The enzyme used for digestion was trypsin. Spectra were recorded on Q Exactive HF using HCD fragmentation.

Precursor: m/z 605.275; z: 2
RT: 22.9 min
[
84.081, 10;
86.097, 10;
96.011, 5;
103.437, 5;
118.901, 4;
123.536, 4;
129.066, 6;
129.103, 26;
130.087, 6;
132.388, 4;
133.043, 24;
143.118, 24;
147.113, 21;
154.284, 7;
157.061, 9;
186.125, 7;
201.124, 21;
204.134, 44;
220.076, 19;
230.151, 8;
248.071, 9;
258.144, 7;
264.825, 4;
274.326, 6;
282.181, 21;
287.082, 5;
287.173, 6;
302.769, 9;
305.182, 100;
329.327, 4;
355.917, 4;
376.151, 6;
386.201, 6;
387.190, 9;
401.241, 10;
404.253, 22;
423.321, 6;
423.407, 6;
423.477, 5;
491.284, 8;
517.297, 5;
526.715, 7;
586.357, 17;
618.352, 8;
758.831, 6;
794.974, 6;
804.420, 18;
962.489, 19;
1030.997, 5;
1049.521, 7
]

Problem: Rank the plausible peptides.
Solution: C[+57.0215]SGTGETIQEK [99%]

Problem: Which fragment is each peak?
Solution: immonium K-NH3 84.08, immonium L/I 86.10, y1-H2O 129.10, y1-NH3 130.09, a1 133.04, y1 147.11, a2 220.08, b2 248.07, y2-H2O 258.14, b3-H2O 287.08, y3-H2O 386.20, y3-NH3 387.19, y4 517.30, y5 618.35, y7 804.42, y9 962.49, y10 1049.52

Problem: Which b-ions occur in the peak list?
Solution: b2.